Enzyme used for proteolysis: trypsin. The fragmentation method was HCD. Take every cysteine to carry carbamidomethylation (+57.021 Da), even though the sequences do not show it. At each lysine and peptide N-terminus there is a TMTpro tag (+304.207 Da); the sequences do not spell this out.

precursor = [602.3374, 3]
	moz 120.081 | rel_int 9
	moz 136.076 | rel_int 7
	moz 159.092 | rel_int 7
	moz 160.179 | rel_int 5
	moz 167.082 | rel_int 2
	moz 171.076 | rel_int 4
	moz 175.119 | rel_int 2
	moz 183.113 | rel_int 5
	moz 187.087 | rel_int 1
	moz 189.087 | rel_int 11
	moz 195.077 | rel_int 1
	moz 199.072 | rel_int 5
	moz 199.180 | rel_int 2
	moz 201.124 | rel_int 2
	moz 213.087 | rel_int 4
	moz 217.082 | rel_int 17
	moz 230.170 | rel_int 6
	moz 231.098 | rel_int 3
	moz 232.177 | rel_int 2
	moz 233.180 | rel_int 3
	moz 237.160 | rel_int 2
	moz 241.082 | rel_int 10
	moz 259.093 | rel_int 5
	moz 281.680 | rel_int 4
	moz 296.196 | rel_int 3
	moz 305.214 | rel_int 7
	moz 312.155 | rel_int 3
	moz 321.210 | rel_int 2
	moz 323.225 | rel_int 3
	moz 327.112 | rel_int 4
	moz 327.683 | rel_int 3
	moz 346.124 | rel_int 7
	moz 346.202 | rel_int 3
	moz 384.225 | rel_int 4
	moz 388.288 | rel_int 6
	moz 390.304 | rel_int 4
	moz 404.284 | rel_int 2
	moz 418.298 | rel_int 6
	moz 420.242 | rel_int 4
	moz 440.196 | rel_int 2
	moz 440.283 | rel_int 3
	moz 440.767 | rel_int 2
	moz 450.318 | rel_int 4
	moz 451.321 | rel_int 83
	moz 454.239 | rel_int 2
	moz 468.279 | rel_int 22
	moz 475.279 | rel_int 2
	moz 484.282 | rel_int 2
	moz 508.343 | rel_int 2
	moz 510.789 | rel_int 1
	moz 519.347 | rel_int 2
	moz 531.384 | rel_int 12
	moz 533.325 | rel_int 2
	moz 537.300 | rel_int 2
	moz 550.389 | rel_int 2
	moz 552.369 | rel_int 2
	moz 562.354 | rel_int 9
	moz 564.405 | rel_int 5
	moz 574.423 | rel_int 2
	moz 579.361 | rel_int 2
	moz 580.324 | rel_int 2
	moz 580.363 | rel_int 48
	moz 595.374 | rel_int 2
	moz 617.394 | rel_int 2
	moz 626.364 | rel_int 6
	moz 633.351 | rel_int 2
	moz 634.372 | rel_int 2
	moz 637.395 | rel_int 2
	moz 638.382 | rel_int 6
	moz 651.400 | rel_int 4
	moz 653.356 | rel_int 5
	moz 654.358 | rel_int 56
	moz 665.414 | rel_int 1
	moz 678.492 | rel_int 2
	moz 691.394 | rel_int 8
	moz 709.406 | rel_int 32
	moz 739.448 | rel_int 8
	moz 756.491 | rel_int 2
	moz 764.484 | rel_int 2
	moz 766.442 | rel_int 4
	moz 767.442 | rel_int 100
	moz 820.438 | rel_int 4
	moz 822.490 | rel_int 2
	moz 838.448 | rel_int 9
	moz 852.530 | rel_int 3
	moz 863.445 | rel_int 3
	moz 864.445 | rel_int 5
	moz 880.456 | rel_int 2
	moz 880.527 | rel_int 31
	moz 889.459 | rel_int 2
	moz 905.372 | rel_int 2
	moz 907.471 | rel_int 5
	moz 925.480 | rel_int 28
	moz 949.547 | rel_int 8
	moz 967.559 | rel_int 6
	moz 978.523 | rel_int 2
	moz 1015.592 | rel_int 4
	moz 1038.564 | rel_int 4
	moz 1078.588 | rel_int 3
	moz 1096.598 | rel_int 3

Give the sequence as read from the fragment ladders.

The neutral mass is 1803.990 Da for the 3+ precursor at m/z 602.3374.

y series read C-terminus first; origin at water plus a proton (19.018):
y1 451.321: +432.303 = K(+304.21)
y2 580.363: +129.042 = E
y3 709.406: +129.043 = E
y4 838.448: +129.042 = E
y5 925.480: +87.032 = S
y6 1038.564: +113.084 = L/I
Beyond the last y ion, up to the whole peptide (MH+): 766.43 = unidentified residues

b-ion series, N-terminus onward, starting at 1.007 (a proton):
b1 468.279: +467.272 = Y with the terminal +304.21
b2 654.358: +186.079 = W
b3 767.442: +113.084 = L/I
b4 880.527: +113.085 = L/I
b5 967.559: +87.032 = S
b6 1096.598: +129.039 = E
Last b ion to whole peptide (MH+, less water): 690.39 = unidentified residues

The matching peptide is YWLISEEEK; 1803.990 Da is its calculated mass. Note that the steps do not separate L from I.

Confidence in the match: 99%
Fragment ions:
136.076 Y immonium
159.092 W immonium
183.113 int IS-H2O
189.087 int SE-CO
199.072 int SE-H2O
201.124 int IS
217.082 int SE
231.098 int EE-CO
241.082 int EE-H2O
259.093 int EE
281.680 y2-H2O 2+
305.214 intact tag
346.124 int SEE
346.202 y3-H2O 2+
440.283 a1
451.321 y1
454.239 y5-H2O 2+
468.279 b1
562.354 y2-H2O
580.363 y2
626.364 a2
654.358 b2
691.394 y3-H2O
709.406 y3
739.448 a3
767.442 b3
820.438 y4-H2O
838.448 y4
852.530 a4
880.527 b4
907.471 y5-H2O
925.480 y5
949.547 b5-H2O
967.559 b5
1038.564 y6
1078.588 b6-H2O
1096.598 b6